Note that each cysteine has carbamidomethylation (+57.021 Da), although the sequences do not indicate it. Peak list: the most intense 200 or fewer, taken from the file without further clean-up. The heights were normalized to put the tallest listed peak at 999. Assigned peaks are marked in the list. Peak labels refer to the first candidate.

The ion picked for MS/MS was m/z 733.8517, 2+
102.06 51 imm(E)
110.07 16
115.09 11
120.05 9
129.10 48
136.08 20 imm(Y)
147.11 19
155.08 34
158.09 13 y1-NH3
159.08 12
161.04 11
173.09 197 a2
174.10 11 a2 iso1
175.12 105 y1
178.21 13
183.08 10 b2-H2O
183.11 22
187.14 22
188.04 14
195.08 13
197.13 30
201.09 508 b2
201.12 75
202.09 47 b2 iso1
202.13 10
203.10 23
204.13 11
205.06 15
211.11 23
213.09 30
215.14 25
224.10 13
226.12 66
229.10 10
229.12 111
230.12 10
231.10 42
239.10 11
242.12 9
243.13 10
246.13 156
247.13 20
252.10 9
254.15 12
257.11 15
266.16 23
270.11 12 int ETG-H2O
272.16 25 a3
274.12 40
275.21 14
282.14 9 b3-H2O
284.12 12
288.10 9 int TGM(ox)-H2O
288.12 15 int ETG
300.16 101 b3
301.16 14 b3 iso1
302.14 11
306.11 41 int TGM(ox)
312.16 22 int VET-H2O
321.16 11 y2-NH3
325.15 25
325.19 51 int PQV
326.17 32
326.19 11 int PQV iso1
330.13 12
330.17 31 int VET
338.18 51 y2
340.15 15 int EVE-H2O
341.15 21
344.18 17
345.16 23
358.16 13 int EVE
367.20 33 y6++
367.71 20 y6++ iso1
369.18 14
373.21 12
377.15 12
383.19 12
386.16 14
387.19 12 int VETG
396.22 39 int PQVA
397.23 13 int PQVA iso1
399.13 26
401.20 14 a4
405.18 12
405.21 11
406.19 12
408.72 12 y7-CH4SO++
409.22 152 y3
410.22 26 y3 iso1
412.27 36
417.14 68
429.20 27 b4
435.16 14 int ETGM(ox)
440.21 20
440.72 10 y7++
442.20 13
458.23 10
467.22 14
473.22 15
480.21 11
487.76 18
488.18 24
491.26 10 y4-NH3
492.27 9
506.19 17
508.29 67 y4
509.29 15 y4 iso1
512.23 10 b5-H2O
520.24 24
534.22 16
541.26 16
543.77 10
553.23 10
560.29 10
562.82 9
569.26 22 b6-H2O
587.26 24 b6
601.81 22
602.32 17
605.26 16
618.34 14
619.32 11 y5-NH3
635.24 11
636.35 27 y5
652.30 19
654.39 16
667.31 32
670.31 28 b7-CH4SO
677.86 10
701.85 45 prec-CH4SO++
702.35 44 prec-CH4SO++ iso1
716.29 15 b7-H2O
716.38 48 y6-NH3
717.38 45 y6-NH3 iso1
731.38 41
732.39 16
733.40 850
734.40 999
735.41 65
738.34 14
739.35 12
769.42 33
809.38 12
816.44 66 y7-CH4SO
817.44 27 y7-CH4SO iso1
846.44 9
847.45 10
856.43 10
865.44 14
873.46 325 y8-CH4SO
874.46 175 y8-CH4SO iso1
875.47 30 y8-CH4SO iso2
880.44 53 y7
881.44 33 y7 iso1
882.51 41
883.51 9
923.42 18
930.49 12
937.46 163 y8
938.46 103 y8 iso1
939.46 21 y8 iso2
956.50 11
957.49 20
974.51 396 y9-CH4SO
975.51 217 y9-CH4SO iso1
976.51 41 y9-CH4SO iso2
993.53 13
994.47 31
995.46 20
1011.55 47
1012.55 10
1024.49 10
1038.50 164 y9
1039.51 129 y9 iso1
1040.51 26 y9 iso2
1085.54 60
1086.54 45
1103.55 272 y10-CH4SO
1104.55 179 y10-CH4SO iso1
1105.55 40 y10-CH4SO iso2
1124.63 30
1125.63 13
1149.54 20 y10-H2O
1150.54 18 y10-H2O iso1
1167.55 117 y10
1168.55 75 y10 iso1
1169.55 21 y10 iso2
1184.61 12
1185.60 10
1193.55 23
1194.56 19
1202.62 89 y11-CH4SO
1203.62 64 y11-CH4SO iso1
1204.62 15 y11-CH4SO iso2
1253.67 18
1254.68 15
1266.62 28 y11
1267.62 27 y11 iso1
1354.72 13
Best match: AEVETGM(ox)PQVAYR (confidence 99%)
Molecular formula: C62H99N17O22S
Theoretical neutral mass: 1465.6871 Da
Explained intensity: 54%
Order not shown by the fragments: A1-E2

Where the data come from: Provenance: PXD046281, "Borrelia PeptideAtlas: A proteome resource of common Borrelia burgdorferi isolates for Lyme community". This one is from Borreliella burgdorferi. Conditions of this sample: run type: fraction series; strain: B31-5A4; extract: total proteome, high pH reversed-phase fractionation; fraction: fraction 11.